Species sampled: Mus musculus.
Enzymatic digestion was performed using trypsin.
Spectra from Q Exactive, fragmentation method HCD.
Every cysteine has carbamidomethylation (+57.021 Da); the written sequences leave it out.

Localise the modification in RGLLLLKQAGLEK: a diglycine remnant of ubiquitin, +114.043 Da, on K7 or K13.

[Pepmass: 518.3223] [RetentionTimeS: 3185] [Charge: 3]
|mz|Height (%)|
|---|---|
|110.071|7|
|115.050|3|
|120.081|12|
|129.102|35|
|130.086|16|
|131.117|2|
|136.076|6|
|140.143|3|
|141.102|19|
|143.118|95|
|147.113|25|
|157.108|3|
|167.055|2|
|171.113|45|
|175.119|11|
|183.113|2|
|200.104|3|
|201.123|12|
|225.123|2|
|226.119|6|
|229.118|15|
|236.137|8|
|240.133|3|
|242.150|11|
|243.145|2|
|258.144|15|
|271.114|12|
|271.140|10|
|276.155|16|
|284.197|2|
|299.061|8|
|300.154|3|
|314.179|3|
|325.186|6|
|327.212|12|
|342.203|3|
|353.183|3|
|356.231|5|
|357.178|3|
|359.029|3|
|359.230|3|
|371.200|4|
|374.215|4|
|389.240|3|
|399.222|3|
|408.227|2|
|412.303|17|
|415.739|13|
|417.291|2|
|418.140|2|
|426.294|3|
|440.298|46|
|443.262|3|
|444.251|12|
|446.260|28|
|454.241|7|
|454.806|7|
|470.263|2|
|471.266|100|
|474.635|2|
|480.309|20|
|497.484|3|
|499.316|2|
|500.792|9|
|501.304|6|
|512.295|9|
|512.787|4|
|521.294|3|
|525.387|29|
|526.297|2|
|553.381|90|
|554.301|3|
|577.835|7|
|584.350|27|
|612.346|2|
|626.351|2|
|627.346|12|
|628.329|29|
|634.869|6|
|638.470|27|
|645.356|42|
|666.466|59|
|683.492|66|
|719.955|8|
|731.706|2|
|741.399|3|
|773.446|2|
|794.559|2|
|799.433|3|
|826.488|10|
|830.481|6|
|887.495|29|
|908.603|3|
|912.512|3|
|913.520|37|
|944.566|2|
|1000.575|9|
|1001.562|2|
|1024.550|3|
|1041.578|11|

A modification at K7 accounts for y_1 at 147.113, y_4 at 446.260 and y_6 at 645.356, whereas one at K13 does not. K7 carries the modification: RGLLLLK[GG]QAGLEK.

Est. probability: 99%
Peaks accounted for: 129.102 is y_1-H2O, 130.086 is y_1-NH3, 147.113 is y_1, 242.150 is int. AGL, 258.144 is y_2-H2O, 276.155 is y_2, 284.197 is int. GLL, 300.154 is int. GLE, 314.179 is y_6-H2O 2+, 327.212 is b_3, 389.240 is y_3, 412.303 is a_4, 440.298 is b_4, 444.251 is y_7 2+, 446.260 is y_4, 454.806 is b_7 2+, 500.792 is y_8 2+, 525.387 is a_5, 553.381 is b_5, 627.346 is y_6-H2O, 628.329 is y_6-NH3, 638.470 is a_6, 645.356 is y_6, 666.466 is b_6, 887.495 is y_7, 908.603 is b_7, 1000.575 is y_8